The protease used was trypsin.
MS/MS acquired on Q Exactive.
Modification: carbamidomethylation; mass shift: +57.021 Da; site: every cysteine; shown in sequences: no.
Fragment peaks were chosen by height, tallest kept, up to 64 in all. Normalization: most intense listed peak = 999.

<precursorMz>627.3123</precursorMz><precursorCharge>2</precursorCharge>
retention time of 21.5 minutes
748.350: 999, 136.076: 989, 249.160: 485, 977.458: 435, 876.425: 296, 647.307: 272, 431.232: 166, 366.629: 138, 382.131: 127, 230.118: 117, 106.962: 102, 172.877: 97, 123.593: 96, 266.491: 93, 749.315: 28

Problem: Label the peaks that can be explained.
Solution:
431.23,y3+ +QQR
647.31,y5+ +SE
748.35,y6+ +T
977.46,y8+ +TQ
249.16,a2+
136.08,imm. Y

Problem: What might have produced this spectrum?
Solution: LYTQTSEQQR
Probability: 0.99